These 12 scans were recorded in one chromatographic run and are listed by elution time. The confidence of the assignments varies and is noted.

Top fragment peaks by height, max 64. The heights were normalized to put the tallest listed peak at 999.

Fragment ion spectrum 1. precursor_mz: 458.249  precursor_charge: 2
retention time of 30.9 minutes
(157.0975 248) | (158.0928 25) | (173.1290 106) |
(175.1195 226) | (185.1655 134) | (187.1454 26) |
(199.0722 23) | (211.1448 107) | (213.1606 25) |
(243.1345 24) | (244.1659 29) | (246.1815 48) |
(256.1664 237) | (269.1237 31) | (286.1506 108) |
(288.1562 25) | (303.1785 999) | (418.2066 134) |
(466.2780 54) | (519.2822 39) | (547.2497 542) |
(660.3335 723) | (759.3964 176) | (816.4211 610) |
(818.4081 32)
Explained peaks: {"y1+": 175.1195, "y2+": 303.1785, "y3+": 418.2066, "y4+": 547.2497, "y5+": 660.3335, "y6+": 759.3964, "y7+": 816.4211, "b2+": 157.0975, "b3+": 256.1664, "y1-NH3+": 158.0928, "y2-NH3+": 286.1506, "int. VI-CO": 185.1655, "int. VI": 213.1606, "int. IE": 243.1345}
Proposed sequence: VGVIEDQR
Estimated confidence: 99%
Calculated mass: 914.4821 Da
Protein: Heat shock protein (THAPSDRAFT_268500, B8BY36)
Residues: 477-484
Order not shown by the fragments: none

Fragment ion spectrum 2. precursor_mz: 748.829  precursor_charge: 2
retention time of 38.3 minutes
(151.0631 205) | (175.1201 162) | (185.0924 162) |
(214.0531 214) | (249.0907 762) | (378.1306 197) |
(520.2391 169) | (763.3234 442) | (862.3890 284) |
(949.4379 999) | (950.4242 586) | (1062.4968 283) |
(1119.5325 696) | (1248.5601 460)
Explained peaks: {"y1+": 175.1201, "y4+": 520.2391, "y6+": 763.3234, "y7+": 862.3890, "y8+": 949.4379, "y9+": 1062.4968, "y10+": 1119.5325, "y11+": 1248.5601, "b2+": 249.0907, "b3+": 378.1306, "b2-CH4SO+": 185.0924}
Proposed sequence: TM(+15.99)EGLSVNESEER
Estimated confidence: 99%
Calculated mass: 1495.6461 Da
Protein: Uncharacterized protein (THAPSDRAFT_20933, B8BRJ8)
Residues: 434-446
Order not shown by the fragments: T1-M2, N8-E9, S10-E12

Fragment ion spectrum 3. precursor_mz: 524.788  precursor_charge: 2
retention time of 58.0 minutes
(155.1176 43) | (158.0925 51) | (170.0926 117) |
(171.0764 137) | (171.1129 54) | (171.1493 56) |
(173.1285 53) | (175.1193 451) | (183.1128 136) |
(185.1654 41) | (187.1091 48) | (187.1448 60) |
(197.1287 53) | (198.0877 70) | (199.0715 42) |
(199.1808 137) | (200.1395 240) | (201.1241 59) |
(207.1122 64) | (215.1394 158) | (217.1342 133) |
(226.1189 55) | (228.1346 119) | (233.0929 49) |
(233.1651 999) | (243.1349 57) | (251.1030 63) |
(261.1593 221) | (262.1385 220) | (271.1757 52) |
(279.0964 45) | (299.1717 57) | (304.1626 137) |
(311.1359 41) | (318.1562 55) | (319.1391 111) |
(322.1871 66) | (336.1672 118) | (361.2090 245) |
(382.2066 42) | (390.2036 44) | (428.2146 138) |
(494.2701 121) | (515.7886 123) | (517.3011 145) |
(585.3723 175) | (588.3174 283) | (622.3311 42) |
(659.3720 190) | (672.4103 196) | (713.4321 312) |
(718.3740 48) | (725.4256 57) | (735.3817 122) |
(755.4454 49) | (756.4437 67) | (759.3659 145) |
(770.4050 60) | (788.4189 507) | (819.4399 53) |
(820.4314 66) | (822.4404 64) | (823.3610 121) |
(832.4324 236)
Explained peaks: {"y1+": 175.1193, "y2+": 304.1626, "y5+": 659.3720, "y6+": 788.4189, "b2+": 261.1593, "b3+": 390.2036, "y1-NH3+": 158.0925, "y6-H2O+": 770.4050, "a2+": 233.1651, "precursor-H2O++": 515.7886}
Proposed sequence: FIEIIEER
Estimated confidence: 60%
Not ruled out: something else 40%

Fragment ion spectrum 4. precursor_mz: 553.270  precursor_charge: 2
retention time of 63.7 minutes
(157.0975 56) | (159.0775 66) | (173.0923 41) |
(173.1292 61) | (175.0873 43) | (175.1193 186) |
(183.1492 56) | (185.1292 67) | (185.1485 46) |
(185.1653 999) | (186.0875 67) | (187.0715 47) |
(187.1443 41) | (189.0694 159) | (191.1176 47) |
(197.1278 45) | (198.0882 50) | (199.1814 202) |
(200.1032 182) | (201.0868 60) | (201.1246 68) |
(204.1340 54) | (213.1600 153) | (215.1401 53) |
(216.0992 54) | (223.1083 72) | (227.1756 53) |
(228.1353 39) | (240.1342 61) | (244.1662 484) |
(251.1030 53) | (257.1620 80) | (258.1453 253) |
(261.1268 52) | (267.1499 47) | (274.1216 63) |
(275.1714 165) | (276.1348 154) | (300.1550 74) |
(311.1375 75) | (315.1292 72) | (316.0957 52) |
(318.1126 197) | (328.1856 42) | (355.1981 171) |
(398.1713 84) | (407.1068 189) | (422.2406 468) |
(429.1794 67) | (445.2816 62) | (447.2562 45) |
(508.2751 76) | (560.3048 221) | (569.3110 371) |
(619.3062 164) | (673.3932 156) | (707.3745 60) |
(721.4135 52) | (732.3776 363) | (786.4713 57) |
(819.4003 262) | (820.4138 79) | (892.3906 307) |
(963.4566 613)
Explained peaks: {"y2+": 275.1714, "y3+": 422.2406, "y4+": 569.3110, "y5+": 732.3776, "y6+": 819.4003, "y8+": 963.4566, "b3+": 200.1032, "y2-H2O+": 257.1620, "y2-NH3+": 258.1453, "int. AGS-H2O": 198.0882, "int. AGS": 216.0992, "int. SYF": 398.1713}
Proposed sequence: AAGSSYFFQK
Estimated confidence: 99%
Calculated mass: 1104.5240 Da
Order not shown by the fragments: Q9-K10

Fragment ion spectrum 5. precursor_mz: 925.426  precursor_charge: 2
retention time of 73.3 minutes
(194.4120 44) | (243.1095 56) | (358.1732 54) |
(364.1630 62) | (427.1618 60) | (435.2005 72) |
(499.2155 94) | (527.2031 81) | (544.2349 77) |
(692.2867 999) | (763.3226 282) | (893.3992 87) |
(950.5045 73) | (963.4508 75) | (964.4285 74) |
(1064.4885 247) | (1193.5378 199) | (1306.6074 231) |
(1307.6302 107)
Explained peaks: {"y3+": 364.1630, "y4+": 435.2005, "y6+": 692.2867, "y7+": 763.3226, "y9+": 963.4508, "y10+": 1064.4885, "y11+": 1193.5378, "y12+": 1306.6074, "b6+": 544.2349, "b5-H2O+": 427.1618, "b6-NH3+": 527.2031, "int. GSNV": 358.1732}
Proposed sequence: ADGSNVLETSLAPC(+57.02)AGC(+57.02)K
Estimated confidence: 90%
Calculated mass: 1848.8346 Da
Protein: Uncharacterized protein (THAPSDRAFT_25918, B8BQH4)
Residues: 71-88
Order not shown by the fragments: A1-V6, S10-L11, P13-C14, G16-K18

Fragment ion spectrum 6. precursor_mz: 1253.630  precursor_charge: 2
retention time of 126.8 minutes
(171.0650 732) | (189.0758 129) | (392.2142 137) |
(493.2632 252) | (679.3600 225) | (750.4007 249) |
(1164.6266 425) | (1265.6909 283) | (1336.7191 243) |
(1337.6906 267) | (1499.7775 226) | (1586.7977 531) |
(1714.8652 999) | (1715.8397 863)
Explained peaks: {"y4+": 392.2142, "y5+": 493.2632, "y7+": 679.3600, "y8+": 750.4007, "y12+": 1164.6266, "y14+": 1336.7191, "y15+": 1499.7775, "y16+": 1586.7977, "y18+": 1714.8652}
Proposed sequence: AGLSSYNVGASYATGPLFASVTSASK
Estimated confidence: 90%
Calculated mass: 2505.2387 Da
Protein: Uncharacterized protein (THAPSDRAFT_25918, B8BQH4)
Residues: 149-174
Order not shown by the fragments: A1-V8, G9-A10, A13-T14, G15-F18, S20-V21, S23-K26

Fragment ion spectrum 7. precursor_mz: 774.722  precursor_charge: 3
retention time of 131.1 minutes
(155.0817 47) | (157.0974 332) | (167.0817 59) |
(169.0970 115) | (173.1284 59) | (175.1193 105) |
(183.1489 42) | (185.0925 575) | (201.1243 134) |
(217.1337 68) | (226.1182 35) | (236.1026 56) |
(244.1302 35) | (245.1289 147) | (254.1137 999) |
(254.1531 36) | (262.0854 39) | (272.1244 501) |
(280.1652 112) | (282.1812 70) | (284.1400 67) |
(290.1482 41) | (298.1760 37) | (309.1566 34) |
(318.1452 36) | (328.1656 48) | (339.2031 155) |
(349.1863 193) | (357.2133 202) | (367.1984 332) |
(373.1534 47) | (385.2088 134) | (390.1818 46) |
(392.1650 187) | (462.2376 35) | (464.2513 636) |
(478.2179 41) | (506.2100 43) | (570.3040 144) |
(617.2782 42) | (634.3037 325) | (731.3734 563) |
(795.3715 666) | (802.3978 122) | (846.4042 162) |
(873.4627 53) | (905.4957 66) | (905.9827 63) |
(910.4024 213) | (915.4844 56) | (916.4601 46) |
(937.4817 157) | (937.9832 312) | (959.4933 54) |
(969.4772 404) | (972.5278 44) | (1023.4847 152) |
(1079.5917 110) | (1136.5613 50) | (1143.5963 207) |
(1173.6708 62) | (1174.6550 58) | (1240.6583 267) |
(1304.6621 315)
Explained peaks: {"y3+": 367.1984, "y4+": 464.2513, "y7+": 795.3715, "y8+": 910.4024, "y9+": 1023.4847, "y10+": 1136.5613, "y12+": 1304.6621, "y17++": 969.4772, "b2+": 185.0925, "b3+": 272.1244, "b4+": 385.2088, "y3-H2O+": 349.1863, "y7-CH4SO+": 731.3734, "y8-CH4SO+": 846.4042, "y12-CH4SO+": 1240.6583, "y17-CH4SO++": 937.4817, "b2-H2O+": 167.0817, "b3-H2O+": 254.1137, "a2+": 157.0974, "a3+": 244.1302, "a4+": 357.2133, "int. PG": 155.0817, "int. PA": 169.0970, "int. SL-CO": 173.1284, "int. SL": 201.1243, "int. PF-CO": 217.1337, "int. PF": 245.1289, "int. M(+15.99)N": 262.0854, "int. PSL-H2O": 280.1652, "int. PAL": 282.1812, "int. PSL": 298.1760, "int. PGY": 318.1452, "int. M(+15.99)NK": 390.1818, "int. PFM(+15.99)": 392.1650, "int. PFM(+15.99)N": 506.2100, "int. PFM(+15.99)NK": 634.3037, "y17-CH4SO++ 13C": 937.9832}
Proposed sequence: SPSLPFM(+15.99)NKPALLDPSM(+15.99)PGYK
Estimated confidence: 99%
Calculated mass: 2321.1436 Da
Protein: Fucoxanthin chl a/c light-harvesting protein (Lhcr7, B8BYV4)
Residues: 35-55
Order not shown by the fragments: S1-P2, P5-K9, P10-A11, P15-M17, G19-K21

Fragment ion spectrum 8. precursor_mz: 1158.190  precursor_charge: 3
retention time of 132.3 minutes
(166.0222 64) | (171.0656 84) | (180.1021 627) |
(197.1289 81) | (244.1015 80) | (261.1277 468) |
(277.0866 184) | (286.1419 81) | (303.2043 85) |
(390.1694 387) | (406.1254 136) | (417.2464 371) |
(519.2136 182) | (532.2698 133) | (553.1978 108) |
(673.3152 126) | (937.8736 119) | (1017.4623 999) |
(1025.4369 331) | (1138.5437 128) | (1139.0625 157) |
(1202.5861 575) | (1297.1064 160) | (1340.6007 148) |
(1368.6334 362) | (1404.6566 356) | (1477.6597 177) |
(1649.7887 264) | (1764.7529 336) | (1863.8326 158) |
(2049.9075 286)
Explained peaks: {"y3+": 303.2043, "y4+": 417.2464, "y5+": 532.2698, "y9+": 1017.4623, "y11+": 1202.5861, "y16+": 1764.7529, "y17+": 1863.8326, "y19+": 2049.9075, "y19++": 1025.4369, "y21++": 1138.5437, "y26++": 1368.6334, "y28++": 1477.6597, "b2+": 261.1277, "b3+": 390.1694, "b4+": 519.2136, "b2-CH4SO+": 197.1289, "b26-H2O++": 1404.6566, "int. M(+15.99)E": 277.0866, "int. ADV": 286.1419, "int. M(+15.99)EE": 406.1254, "int. M(+15.99)EEF": 553.1978}
Proposed sequence: LM(+15.99)EEFAGSSTQLIADVDC(+57.02)TADGKPLC(+57.02)DDNGVK
Estimated confidence: 90%
Calculated mass: 3471.5480 Da
Protein: Thioredoxin domain-containing protein (THAPSDRAFT_24932, B8CCU1)
Residues: 56-87
Order not shown by the fragments: L1-M2, F5-A6, G7-Q11, A14-D15, D17-D21, G22-K23, P24-D27, G30-K32

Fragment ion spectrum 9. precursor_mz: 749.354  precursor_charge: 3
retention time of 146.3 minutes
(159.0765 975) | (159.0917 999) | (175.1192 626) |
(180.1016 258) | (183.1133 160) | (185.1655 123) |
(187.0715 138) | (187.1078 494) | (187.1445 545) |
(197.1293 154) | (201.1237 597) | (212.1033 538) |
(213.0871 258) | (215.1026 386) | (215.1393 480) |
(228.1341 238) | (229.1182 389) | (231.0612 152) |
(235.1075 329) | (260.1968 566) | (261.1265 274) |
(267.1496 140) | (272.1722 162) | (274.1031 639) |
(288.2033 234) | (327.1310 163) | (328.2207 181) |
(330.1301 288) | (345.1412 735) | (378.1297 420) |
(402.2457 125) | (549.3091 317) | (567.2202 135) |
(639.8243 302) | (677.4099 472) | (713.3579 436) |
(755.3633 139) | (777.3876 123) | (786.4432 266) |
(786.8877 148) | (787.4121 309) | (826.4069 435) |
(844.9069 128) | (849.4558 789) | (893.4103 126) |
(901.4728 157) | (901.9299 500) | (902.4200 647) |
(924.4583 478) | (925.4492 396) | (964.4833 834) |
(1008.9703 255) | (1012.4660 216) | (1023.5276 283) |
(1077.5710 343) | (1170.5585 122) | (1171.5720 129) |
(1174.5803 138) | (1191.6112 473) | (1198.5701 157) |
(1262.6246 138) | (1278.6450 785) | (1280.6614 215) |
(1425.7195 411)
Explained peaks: {"y1+": 175.1192, "y2+": 288.2033, "y3+": 402.2457, "y4+": 549.3091, "y5+": 677.4099, "y7+": 849.4558, "y8+": 964.4833, "y9+": 1077.5710, "y10+": 1191.6112, "y11+": 1278.6450, "y11++": 639.8243, "y12+": 1425.7195, "y12++": 713.3579, "y13++": 786.8877, "y15++": 901.9299, "y17++": 1008.9703, "b2+": 159.0765, "b4+": 345.1412, "y10-NH3+": 1174.5803, "y15-NH3++": 893.4103, "b3-H2O+": 212.1033, "b4-H2O+": 327.1310, "int. AD": 187.0715, "int. DV-CO": 187.1078, "int. LD-CO": 201.1237, "int. DV": 215.1026, "int. NL": 228.1341, "int. LD": 229.1182, "int. DD": 231.0612, "int. FS": 235.1075, "int. SAD": 274.1031, "int. DVD": 330.1301, "int. DDF": 378.1297}
Proposed sequence: ASADVDDFFSNLDGDKFNLR
Estimated confidence: 99%
Calculated mass: 2245.0287 Da
Protein: Uncharacterized protein (THAPSDRAFT_22547, B8C1S0)
Residues: 82-101
Order not shown by the fragments: A1-S2, G14-D15

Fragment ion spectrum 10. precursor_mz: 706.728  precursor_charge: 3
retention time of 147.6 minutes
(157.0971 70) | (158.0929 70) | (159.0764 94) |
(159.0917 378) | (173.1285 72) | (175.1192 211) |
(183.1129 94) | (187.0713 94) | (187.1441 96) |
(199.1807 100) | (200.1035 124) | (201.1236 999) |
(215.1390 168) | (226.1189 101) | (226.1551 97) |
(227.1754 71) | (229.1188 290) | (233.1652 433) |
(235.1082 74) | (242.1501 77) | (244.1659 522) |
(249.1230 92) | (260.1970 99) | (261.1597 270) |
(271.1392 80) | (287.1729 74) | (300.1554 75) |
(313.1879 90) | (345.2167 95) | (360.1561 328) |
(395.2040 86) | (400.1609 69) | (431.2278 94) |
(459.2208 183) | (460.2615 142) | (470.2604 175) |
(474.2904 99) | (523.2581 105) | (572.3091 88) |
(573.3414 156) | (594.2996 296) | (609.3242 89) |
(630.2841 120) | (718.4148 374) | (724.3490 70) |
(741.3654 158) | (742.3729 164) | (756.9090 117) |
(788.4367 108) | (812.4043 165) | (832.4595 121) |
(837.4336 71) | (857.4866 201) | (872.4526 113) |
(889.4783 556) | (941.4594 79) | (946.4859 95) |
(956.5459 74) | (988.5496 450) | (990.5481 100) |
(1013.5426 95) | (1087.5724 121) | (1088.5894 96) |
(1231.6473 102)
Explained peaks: {"y2+": 260.1970, "y4+": 474.2904, "y6+": 718.4148, "y7+": 832.4595, "y8+": 889.4783, "y9+": 988.5496, "b2+": 261.1597, "b5+": 460.2615, "b6+": 573.3414, "b9+": 788.4367, "y8-NH3+": 872.4526, "b12-H2O+": 1013.5426, "a2+": 233.1652, "int. AGA": 200.1035, "int. LAG": 242.1501, "int. VGN": 271.1392, "int. LAGA": 313.1879, "int. PFD": 360.1561, "int. PFDVL": 572.3091}
Proposed sequence: FLAGAITGGVGSVVGNPFDVLK
Estimated confidence: 99%
Calculated mass: 2117.1521 Da
Protein: Mitochondrial carrier protein (THAPSDRAFT_21069, B8BSF4)
Residues: 102-123
Order not shown by the fragments: F1-L2, A3-A5, T7-G9, V10-V13, P17-F18, D19-V20, L21-K22

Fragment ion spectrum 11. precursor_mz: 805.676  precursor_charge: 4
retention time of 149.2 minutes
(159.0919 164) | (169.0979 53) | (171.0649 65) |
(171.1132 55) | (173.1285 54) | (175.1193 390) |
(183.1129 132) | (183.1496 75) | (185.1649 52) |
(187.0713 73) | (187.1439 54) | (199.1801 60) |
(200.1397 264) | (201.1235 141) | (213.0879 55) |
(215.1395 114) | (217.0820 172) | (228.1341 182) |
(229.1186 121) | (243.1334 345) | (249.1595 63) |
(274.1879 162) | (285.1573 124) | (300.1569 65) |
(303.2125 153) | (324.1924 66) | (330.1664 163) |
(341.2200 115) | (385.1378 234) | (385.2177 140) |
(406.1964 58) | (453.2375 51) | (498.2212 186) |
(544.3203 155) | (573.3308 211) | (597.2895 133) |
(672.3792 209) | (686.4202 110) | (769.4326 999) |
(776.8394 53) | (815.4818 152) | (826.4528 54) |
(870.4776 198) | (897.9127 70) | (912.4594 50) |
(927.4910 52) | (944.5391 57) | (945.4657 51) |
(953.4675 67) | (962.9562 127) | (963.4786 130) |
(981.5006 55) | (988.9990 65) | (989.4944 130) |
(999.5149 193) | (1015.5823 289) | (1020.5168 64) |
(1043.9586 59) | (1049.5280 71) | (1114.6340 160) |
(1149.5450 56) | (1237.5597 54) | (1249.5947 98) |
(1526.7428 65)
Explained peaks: {"y1+": 175.1193, "y2+": 274.1879, "y5+": 544.3203, "y7+": 672.3792, "y8+": 769.4326, "y8++": 385.2177, "y9+": 870.4776, "y10+": 999.5149, "b2+": 228.1341, "b3+": 341.2200, "b3-NH3+": 324.1924, "b4-NH3+": 453.2375, "b16-H2O++": 953.4675, "b17-H2O++": 988.9990, "a2+": 200.1397, "int. GL": 171.1132, "int. LD-CO": 201.1235, "int. IE-CO": 215.1395, "int. LD": 229.1186, "int. IE": 243.1334, "int. ELY": 406.1964, "b17-H2O++ 13C": 989.4944}
Proposed sequence: QVIELYTEDGLDRPFFAIIETPGAGNVVR
Estimated confidence: 90%
Calculated mass: 3218.6612 Da
Protein: Uncharacterized protein (THAPSDRAFT_7883, B8C7T0)
Residues: 233-261
Order not shown by the fragments: Q1-V2, E4-I19, G23-A24, G25-V27

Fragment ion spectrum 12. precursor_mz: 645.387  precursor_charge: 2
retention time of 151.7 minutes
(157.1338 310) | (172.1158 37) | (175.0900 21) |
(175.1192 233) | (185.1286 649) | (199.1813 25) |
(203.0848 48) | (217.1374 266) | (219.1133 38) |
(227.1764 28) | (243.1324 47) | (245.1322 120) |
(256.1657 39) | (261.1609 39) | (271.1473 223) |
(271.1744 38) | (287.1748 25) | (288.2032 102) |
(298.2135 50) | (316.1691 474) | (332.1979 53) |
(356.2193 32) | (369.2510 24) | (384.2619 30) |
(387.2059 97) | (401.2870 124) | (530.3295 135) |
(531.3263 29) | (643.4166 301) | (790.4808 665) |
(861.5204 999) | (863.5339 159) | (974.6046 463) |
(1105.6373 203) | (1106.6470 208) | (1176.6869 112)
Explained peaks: {"y1+": 175.1192, "y2+": 288.2032, "y3+": 401.2870, "y4+": 530.3295, "y5+": 643.4166, "y6+": 790.4808, "y7+": 861.5204, "y8+": 974.6046, "y9+": 1105.6373, "y10+": 1176.6869, "b2+": 185.1286, "b3+": 316.1691, "y2-NH3+": 271.1744, "y3-NH3+": 384.2619, "a2+": 157.1338, "int. AM-CO": 175.0900, "int. LI-CO": 199.1813, "int. AM": 203.0848, "int. ML-CO": 217.1374, "int. AF": 219.1133, "int. LI": 227.1764, "int. LE": 243.1324, "int. ML": 245.1322, "int. FL": 261.1609, "int. LAF": 332.1979, "int. LEL": 356.2193, "int. AMLA": 387.2059, "y9+ 13C": 1106.6470}
Proposed sequence: LAMLAFLELIR
Estimated confidence: 99%
Calculated mass: 1288.7577 Da
Protein: Fucoxanthin-chlorophyll a-c binding protein, plastid (Lhcf11, B8BVI1)
Residues: 160-170
Order not shown by the fragments: none

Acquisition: The study asks how marine diatoms respond at the proteome level to scarce zinc and cobalt, and identifies two Zn/Co responsive proteins (ZCRP-A and ZCRP-B). In this dataset, Thalassiosira pseudonana cultures grown with added zinc (no cobalt) or with a range of added cobalt (no zinc) were analysed by label-free global proteomics. Recorded for this sample: organism: Thalassiosira pseudonana; strain: CCMP1335; material: whole cells; treatment: cobalt added (no zinc); time: log phase; medium: EDTA-buffered trace metal seawater medium. The digesting enzyme was trypsin. The mass spectrometer was Q Exactive.